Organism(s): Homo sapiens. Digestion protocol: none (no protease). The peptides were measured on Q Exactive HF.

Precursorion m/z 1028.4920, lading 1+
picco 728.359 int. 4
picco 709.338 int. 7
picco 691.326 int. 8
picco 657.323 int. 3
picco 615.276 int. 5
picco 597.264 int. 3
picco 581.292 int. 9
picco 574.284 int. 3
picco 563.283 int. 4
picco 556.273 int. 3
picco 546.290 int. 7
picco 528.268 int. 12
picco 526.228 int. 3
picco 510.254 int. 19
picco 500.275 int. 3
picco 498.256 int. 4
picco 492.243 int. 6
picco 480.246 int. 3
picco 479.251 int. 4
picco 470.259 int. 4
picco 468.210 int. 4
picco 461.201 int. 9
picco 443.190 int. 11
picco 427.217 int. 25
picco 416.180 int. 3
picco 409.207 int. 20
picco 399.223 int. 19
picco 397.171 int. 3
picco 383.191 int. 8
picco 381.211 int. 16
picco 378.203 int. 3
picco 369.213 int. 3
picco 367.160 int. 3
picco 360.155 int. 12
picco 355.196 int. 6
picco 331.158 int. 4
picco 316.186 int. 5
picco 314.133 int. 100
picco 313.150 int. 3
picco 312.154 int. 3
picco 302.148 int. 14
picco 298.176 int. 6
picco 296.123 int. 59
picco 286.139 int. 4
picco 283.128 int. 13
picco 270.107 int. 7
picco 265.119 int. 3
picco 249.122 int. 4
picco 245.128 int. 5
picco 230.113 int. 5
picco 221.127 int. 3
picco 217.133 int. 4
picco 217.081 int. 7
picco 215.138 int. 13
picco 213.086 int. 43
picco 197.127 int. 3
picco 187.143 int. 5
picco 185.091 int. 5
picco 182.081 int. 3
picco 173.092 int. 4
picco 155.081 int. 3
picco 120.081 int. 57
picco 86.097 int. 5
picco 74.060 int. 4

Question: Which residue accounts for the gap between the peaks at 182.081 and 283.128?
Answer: The spacing of 101.047 matches threonine (T), whose residue mass is 101.048.

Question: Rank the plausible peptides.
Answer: ATFPDTLTY
Confidence: 99%

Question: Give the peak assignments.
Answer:
mz,ion
120.081,imm(F)
283.128,y2
691.326,y6-H2O
709.338,y6
615.276,b6-H2O
86.097,imm(L/I)
173.092,b2
479.251,y4-H2O
74.060,imm(T)
728.359,b7-H2O
378.203,y3-H2O
265.119,y2-H2O
182.081,y1